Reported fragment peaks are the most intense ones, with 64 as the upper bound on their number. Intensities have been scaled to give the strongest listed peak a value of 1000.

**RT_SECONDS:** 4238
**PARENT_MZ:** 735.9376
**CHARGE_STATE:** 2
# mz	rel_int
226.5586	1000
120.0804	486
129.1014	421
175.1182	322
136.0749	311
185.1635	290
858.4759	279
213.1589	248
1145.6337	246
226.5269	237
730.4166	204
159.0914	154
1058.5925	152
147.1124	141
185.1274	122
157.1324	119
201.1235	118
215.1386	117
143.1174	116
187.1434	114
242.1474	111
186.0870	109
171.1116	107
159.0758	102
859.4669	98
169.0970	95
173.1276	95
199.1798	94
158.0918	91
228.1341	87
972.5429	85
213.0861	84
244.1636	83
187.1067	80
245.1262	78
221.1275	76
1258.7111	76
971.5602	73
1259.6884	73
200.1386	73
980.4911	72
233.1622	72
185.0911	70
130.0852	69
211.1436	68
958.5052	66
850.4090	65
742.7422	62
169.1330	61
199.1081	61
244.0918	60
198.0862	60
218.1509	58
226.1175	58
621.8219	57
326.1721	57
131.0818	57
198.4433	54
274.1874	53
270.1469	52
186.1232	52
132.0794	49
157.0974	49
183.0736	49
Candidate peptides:
* VLLSSLQGAAATAIR - 0.99
Calculated monoisotopic mass: 1469.8566 Da
Backbone bonds with an ion: 7 of 14
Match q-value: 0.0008
Residues whose order the peaks leave open: V1-L2, G8-I14
Ion assignments:
175.12 y1
185.16 a2
858.48 y9
213.16 b2
1145.63 y12
730.42 y8
1058.59 y11
158.09 y1-NH3
1258.71 y13
971.56 y10

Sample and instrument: Conditions of this sample: material: tomb wall material. The sample was digested using trypsin. Instrument used: Orbitrap Exploris 480.